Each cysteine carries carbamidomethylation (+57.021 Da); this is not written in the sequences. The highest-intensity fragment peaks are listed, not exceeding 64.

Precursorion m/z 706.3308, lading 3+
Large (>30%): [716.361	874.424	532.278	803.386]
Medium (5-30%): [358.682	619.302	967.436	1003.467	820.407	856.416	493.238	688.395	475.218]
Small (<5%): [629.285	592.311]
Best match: VLSEYLDM[Oxidation]FEASPSPNSSK
Probability: 0.90
Other candidates: none
Monoisotopic mass: 2115.9671 Da | Mass error: +1.7 ppm | Matched intensity: 80% | Backbone bonds with an ion: 7 of 18 | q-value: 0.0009
Identified fragments:
358.68	y7^2
619.30	y6
716.36	y7
803.39	y8
820.41	b7
856.42	y9-18
874.42	y9
967.44	b8
1003.47	y10

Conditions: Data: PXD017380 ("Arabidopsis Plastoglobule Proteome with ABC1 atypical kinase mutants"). Source organism: Arabidopsis thaliana. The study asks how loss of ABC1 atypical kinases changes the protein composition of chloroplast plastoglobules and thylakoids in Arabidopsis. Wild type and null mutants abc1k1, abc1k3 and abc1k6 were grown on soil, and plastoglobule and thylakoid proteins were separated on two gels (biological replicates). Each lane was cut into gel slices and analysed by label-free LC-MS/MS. Peptides were generated by digestion with trypsin. MS/MS acquired on Q Exactive.